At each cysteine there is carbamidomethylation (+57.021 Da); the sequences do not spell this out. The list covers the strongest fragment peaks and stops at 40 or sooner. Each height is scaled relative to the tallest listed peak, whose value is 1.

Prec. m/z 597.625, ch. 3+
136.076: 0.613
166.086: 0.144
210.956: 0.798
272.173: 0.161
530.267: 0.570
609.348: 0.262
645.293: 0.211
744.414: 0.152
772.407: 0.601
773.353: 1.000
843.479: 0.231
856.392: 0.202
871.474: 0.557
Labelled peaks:
- 272.173: y2
- 530.267: y5
- 645.293: y6
- 773.353: y8
- 609.348: b6
- 772.407: b7
- 871.474: b8
- 856.392: y9-64
- 744.414: a7
- 843.479: a8
- 136.076: Y immonium
Proposed peptides: {"GGRPQLYVM[+15.9949]GADGSNPR": 0.90}
Modifications: oxidation on M9
Molecular formula: C74H119N25O25S
Calculated mass: 1789.8530 Da
Explained intensity: 83%
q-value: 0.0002
Neutral mass: 1789.853 Da
Order taken from the database: G1-L6, G10-A11, G13-N15, P16-R17

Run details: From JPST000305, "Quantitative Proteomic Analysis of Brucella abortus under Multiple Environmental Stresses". The material is from Brucella abortus. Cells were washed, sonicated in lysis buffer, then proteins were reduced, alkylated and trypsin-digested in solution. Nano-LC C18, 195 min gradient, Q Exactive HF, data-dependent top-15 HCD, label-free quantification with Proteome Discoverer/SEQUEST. Sample details: strain: 104-M; material: cells. The proteins were cleaved with trypsin.